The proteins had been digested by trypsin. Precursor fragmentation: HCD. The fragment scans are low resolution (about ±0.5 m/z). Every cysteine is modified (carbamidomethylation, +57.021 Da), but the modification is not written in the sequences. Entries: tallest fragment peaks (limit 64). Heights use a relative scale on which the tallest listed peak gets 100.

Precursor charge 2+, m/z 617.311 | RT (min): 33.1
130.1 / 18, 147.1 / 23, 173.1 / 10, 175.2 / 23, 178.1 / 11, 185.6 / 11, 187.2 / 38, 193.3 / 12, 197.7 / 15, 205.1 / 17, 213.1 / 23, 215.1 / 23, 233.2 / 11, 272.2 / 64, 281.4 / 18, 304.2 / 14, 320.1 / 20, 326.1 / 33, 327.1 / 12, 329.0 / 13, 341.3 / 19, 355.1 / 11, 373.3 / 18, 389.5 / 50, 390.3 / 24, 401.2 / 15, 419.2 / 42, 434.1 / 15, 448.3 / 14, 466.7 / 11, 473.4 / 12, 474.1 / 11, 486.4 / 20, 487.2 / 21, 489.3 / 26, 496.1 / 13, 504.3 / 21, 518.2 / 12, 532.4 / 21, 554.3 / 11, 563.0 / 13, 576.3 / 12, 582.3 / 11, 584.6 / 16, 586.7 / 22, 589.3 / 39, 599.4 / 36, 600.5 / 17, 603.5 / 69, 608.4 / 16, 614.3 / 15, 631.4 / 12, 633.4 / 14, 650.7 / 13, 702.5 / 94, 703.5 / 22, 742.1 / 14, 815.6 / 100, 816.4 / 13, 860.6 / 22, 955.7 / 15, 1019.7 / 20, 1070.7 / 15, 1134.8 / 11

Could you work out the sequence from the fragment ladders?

Precursor neutral mass is 1232.607 Da (m/z 617.311, charge state 2+).

y series, reading in from the C-terminus, initial value water plus a proton (19.018):
y1 147.1: +128.1 = K/Q
y3 390.3: +243.2 = a gap (could be D + K/Q, or E + N, or G + W, or R + S, in either order)
y4 504.3: +114.0 = N
y5 603.5: +99.2 = V
y6 702.5: +99.0 = V
y7 815.6: +113.1 = L/I
y9 1019.7: +204.1 = a gap (could be F + G, or G + M(+15.99), in either order)
Remaining mass between the last y ion and MH+: 213.9 = a gap (could be D + V, or L/I + T, in either order)

We read the b series from the N-terminus, starting from a proton (1.007):
b2 215.1: +214.1 = a gap (could be D + V, or L/I + T, in either order)
b3 272.2: +57.1 = G
b4 419.2: +147.0 = possibly F, or M(+15.99)
b5 532.4: +113.2 = L/I
b6 631.4: +99.0 = V

These steps get as far as [214.1]G[147.0]LVVN[243.2](K/Q), leaving the gaps open. L stands for leucine or isoleucine, which have the same mass.

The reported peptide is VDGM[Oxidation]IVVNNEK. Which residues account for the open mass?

The gap of 214.1 is VD, calculated 214.095.
The gap of 147.0 is M[Oxidation], calculated 147.035.
The gap of 243.2 is NE, calculated 243.086.
Calculated mass 1232.607 Da; observed 1232.607 Da.

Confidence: firm, 99%
Fragment annotation: 147.1 = y1, 390.3 = y3, 504.3 = y4, 603.5 = y5, 702.5 = y6, 815.6 = y7, 1019.7 = y9, 215.1 = b2, 272.2 = b3, 419.2 = b4, 532.4 = b5, 631.4 = b6, 130.1 = y1-NH3, 373.3 = y3-NH3, 401.2 = b4-H2O, 1070.7 = b10-NH3, 187.2 = a2, 608.4 = prec-H2O++, 703.5 = y6 isotope, 816.4 = y7 isotope